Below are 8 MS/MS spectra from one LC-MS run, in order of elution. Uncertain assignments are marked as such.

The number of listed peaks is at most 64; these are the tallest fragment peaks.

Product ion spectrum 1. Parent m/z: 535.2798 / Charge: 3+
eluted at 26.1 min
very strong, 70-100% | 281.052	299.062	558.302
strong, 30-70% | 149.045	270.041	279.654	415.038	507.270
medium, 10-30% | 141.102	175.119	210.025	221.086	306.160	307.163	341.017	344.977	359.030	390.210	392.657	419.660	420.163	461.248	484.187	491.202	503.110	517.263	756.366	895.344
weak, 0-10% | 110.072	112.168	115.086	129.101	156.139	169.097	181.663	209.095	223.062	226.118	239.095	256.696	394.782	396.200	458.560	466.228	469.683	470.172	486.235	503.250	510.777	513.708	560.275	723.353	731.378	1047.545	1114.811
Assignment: no peptide assigned

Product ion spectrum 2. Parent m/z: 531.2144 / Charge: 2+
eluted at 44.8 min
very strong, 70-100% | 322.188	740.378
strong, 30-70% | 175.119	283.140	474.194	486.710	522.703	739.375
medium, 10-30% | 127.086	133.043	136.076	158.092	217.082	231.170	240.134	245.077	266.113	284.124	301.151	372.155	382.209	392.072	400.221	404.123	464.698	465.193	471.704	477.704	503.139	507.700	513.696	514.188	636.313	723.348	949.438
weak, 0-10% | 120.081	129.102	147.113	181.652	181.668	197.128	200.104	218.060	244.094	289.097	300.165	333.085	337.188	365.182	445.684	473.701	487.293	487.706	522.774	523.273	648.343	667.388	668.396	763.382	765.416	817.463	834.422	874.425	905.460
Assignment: unidentified

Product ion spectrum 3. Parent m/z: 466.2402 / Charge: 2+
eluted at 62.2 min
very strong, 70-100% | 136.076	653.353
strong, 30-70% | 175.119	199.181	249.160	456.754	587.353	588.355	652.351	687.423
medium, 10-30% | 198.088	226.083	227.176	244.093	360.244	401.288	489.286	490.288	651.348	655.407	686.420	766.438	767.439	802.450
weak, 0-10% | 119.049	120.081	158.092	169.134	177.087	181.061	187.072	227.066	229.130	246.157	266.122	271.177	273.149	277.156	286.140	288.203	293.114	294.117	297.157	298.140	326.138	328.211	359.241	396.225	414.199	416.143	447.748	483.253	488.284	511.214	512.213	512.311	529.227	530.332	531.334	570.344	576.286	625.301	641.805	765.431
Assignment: LLIGDQDSA, probability 50%
Fragment assignments:
y2: 177.087
a2: 199.181
b2: 227.176
b5: 512.311
Likely co-fragmented peptide: QDVGELLR, 2+, precursor 465.26. Ions: y1 175.119, b2 244.093, y2 288.203, y3 401.288, b5 529.227, y4 530.332, y5 587.353, y6 686.420

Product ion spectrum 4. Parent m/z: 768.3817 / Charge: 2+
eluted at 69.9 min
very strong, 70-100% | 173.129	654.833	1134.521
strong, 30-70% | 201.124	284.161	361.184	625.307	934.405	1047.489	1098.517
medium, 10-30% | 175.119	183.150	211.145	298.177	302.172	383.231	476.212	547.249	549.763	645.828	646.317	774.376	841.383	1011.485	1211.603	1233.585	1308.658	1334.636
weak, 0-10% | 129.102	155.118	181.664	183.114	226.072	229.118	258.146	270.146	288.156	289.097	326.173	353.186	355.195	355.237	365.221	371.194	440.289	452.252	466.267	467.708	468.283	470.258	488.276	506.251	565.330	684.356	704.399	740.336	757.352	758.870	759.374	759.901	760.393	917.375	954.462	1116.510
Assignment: no peptide assigned
Several fragments fit a peptide of similar m/z: TVTVSIC[+57.0215]QVADGER, 2+, precursor 767.88. Ions: y1 175.119, b2 201.124, b3 302.172, y3 361.184, y4 476.212, y5 547.249, y6 646.317, y7 774.376, y8 934.405, y9 1047.489, y10 1134.521, y11 1233.585, y12 1334.636

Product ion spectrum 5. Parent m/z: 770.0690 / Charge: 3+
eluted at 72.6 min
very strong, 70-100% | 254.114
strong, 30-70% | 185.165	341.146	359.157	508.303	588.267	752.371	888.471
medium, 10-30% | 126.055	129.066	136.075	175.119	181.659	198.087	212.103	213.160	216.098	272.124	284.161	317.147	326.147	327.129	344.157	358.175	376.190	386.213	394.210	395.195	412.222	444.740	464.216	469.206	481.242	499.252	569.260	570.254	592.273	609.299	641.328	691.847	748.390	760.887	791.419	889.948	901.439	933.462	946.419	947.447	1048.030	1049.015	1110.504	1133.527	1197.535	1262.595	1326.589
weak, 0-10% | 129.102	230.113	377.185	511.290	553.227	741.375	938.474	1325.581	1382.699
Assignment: no reliable match

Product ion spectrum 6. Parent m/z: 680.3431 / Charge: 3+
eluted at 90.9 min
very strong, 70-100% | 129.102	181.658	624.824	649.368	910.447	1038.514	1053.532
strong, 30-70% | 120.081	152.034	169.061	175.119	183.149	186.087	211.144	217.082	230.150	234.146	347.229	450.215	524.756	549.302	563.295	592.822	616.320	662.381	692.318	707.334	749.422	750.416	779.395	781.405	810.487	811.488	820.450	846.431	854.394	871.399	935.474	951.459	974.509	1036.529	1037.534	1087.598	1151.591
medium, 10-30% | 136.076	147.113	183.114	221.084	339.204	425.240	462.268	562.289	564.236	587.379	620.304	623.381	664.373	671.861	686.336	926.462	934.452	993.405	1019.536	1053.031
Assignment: unassigned

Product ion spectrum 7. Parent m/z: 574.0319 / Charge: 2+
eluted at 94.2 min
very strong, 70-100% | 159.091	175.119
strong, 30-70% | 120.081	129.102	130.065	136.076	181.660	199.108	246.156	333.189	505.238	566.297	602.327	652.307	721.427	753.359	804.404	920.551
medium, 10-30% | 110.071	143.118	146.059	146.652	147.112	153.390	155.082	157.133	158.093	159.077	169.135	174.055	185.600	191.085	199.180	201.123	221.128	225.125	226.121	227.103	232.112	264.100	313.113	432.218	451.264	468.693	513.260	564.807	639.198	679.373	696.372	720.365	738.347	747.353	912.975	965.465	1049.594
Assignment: unidentified

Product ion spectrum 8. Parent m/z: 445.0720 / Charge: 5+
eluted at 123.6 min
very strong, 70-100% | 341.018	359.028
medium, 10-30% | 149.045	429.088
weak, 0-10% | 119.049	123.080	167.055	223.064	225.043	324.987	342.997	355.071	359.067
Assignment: no reliable match

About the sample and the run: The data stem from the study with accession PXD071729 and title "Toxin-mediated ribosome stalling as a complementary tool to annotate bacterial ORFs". The sample comes from Mycobacterium tuberculosis H37Rv. Proteolytic enzyme: trypsin. Acquired on Orbitrap Eclipse.